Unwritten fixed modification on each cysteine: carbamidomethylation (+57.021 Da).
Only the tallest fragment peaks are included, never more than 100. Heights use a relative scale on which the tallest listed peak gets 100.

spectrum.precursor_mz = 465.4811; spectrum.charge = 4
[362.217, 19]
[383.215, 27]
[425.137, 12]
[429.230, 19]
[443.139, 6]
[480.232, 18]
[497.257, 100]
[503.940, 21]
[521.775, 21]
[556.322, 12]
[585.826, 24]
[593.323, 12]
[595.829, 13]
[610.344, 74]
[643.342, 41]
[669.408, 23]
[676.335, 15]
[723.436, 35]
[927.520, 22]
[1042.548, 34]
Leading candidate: EDSEIDKDGFLINHAR (confidence 99%)
Mods: none
Molecular formula: C79H123N23O29
Theoretical neutral mass: 1857.8857 Da
Bond coverage: 8 of 15
Order taken from the database: E1-I5, G9-F10, H14-R16
Peak labels:
383.22  y3
497.26  y4
610.34  y5
723.44  y6
362.22  y6++
927.52  y8
1042.55  y9
521.78  y9++
585.83  y10++
643.34  y11++
429.23  y11+++
480.23  y4-NH3
593.32  y5-NH3
443.14  b4-H2O

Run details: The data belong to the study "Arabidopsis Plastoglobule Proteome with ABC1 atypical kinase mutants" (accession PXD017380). Species: Arabidopsis thaliana. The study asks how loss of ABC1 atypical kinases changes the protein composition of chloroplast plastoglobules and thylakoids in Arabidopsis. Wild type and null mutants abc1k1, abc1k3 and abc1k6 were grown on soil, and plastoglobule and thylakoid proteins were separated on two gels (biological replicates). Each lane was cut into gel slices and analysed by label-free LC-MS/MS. Conditions of this sample: strain: Col-0; time: 2.5 weeks growth; medium: soil, 16 hour photoperiod. Proteins were digested with trypsin. What were the spectra measured on? Q Exactive.